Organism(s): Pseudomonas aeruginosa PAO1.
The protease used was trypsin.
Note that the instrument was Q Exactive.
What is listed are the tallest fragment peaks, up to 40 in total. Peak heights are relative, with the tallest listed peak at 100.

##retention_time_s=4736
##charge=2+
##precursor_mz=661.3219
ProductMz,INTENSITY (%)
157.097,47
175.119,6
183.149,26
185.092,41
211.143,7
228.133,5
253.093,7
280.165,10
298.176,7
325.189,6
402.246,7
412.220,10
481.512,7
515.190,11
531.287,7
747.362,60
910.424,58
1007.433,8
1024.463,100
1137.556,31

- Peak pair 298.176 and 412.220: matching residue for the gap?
  Observed 114.044, residue mass 114.043, matched to asparagine (N).

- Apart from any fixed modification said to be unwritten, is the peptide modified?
  The answer is no.

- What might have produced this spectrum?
    SPINYSEENLR (0.99)

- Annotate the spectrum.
  175.119 y1 | 402.246 y3 | 531.287 y4 | 747.362 y6 | 910.424 y7 | 1024.463 y8 | 1137.556 y9 | 185.092 b2 | 298.176 b3 | 412.220 b4 | 1007.433 y8-NH3 | 280.165 b3-H2O | 157.097 a2 | 183.149 int PI-CO | 211.143 int PI | 228.133 int IN | 325.189 int PIN